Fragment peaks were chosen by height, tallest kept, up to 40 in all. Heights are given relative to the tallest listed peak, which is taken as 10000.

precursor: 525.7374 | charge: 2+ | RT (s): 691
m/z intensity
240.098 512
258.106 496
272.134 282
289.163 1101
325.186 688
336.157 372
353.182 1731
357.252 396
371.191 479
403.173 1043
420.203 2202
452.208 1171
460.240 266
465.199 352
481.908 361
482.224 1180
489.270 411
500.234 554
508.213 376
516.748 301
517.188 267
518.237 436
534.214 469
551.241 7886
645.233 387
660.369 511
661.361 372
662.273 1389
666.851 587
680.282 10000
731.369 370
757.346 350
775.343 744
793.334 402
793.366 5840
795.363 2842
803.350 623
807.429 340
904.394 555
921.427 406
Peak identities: 289.163 (y2 +NR), 420.203 (y3 +M), 551.241 (y4 +M), 680.282 (y5 +E), 793.366 (y6 +L), 921.427 (y7 +Q), 258.106 (b2 +EQ), 371.191 (b3 +L), 500.234 (b4 +E), 272.134 (y2-NH3), 403.173 (y3-NH3), 534.214 (y4-NH3), 662.273 (y5-H2O), 904.394 (y7-NH3), 452.208 (y7-H2O++), 240.098 (b2-H2O), 353.182 (b3-H2O), 482.224 (b4-H2O)
Putative peptide: EQLEMMNR
Confidence: 99%
Modifications: none; Calculated mass: 1049.4634 Da; Species: Saccharomyces cerevisiae; Neutral mass: 1049.460 Da; Order not fixed by the main ion series: N7-R8

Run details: The specimen is from Saccharomyces cerevisiae. Vacuoles were isolated from wild-type and vps35 deletion Saccharomyces cerevisiae grown to stationary phase and analysed by label-free proteomics. The aim was to identify retromer cargoes that accumulate in vacuoles when the retromer subunit Vps35 is missing. Sample details: strain: BY4741; material: isolated vacuoles; genotype: vps35 deletion; time: stationary phase. The protein sample was treated with trypsin for digestion. Instrument used: timsTOF Pro.